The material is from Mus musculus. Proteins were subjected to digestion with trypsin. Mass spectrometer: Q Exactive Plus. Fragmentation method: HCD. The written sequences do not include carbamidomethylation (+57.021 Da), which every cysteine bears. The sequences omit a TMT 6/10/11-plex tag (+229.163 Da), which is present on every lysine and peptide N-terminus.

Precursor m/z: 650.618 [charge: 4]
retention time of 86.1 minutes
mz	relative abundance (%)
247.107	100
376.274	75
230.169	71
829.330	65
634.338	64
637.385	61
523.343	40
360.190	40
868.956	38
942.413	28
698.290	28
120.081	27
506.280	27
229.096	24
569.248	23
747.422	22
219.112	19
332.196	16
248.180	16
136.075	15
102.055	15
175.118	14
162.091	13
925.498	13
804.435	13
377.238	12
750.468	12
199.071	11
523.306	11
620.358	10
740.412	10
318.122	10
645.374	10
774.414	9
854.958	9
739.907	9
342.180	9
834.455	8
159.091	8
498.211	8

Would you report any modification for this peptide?
Modifications to report: none.

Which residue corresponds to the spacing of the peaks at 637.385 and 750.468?
Between the peaks lies a gap of 113.083, matching leucine or isoleucine (L/I), for which the residue mass is 113.084.

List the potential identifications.
FEQLSESAKEELINFK
Match probability: 99%

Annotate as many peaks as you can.
Imm-E = 102.055 | Imm-F = 120.081 | tag ion = 230.169 | y1 = 376.274 | b1 = 377.238 | b2 = 506.280 | y2 = 523.343 | y3-17 = 620.358 | b3 = 634.338 | y3 = 637.385 | int ESAK = 645.374 | b9^2 = 739.907 | b9^2+i = 740.412 | b4 = 747.422 | y4 = 750.468 | b10^2 = 804.435 | b5 = 834.455 | b11^2 = 868.956 | b12^2 = 925.498

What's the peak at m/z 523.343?
Peak at m/z 523.343, assigned y2: the last 2 residues (FK), charge 1+.

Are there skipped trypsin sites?
1 missed, following K9.

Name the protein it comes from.
Sorting nexin-5 (Snx5, Q9D8U8), residues 350 to 365.